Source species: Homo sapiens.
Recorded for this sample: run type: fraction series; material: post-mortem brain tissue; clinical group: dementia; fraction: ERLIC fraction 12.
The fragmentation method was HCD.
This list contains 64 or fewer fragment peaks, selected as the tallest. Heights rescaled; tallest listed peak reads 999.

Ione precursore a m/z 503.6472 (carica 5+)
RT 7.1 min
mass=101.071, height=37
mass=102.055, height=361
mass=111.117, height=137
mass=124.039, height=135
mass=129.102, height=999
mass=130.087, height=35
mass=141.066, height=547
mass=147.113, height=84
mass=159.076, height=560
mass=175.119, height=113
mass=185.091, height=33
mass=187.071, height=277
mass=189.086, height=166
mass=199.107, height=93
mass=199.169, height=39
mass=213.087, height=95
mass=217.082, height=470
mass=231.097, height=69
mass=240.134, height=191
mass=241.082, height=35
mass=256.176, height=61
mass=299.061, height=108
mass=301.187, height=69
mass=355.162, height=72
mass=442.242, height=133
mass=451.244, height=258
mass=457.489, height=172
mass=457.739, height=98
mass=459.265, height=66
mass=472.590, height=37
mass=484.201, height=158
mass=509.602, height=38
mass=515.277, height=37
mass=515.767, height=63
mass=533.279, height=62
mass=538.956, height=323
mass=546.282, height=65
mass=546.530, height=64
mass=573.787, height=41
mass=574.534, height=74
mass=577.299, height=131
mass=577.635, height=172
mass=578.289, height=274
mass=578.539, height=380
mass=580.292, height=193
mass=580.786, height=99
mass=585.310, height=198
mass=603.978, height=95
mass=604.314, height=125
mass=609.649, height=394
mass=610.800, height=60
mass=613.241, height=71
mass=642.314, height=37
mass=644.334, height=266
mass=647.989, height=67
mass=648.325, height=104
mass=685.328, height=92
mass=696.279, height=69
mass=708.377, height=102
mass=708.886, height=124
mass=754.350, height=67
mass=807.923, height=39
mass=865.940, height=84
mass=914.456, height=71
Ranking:
#1 GEEEKDPDAQKKEEERQEALR | 0.99
Elemental formula: C102H168N32O42
Calculated mass: 2513.1994 Da
Share of listed intensity explained: 37%
Cleavages seen: 12 of 20
Neutral mass: 2513.200 Da
Explained peaks:
- imm(Q), 101.071
- imm(E), 102.055
- a2, 159.076
- y1, 175.119
- b2, 187.071
- y7-H2O++, 442.242
- y7++, 451.244
- y11+++, 472.590
- y12+++, 515.277
- y8++, 515.767
- y13+++, 538.956
- y14+++, 577.299
- y14+++ isotope, 577.635
- y9++, 580.292
- y15+++, 609.649
- y10++, 644.334
- y16+++, 647.989
- y16+++ isotope, 648.325
- y11++, 708.377
- y13++, 807.923